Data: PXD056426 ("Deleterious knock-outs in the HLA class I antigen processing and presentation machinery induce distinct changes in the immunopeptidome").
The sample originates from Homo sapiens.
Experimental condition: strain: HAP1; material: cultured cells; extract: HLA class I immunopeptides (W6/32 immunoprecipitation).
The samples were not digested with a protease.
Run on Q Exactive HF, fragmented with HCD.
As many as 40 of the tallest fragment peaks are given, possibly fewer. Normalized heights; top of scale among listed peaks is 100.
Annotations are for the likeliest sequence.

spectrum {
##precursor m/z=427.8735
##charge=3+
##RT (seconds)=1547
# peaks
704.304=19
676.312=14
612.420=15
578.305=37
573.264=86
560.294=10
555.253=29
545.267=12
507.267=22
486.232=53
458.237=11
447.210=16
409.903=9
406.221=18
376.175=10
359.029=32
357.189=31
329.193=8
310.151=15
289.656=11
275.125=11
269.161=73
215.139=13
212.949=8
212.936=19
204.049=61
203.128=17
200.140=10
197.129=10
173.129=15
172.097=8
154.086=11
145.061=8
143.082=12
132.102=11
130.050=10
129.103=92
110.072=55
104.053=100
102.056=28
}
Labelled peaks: 132.102 = y1; 269.161 = y2; 406.221 = y3; 507.267 = y4; 578.305 = y5; 289.656 = y5^2+; 357.189 = b3; 486.232 = b4; 573.264 = b5; 704.304 = b6; 560.294 = y5-18; 555.253 = b5-18; 329.193 = a3; 458.237 = a4; 545.267 = a5; 676.312 = a6; 275.125 = internal HH; 310.151 = internal ATH; 376.175 = internal THH; 447.210 = internal ATHH; 102.056 = Imm-E; 104.053 = Imm-M; 110.072 = Imm-H
Peptide call: REAESMATHHL, probability 0.99
Modified residues: none
Molecular formula: C52H84N18O18S
Precursor mass error: +4.3 ppm
Explained intensity: 66%
Bonds covered: 8 of 10
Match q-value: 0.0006
From protein: MAP3K12-binding inhibitory protein 1 (MBIP, Q9NS73)
Protein positions: 333-343
Protein's organism: Homo sapiens
Stretches of unproven order: R1-A3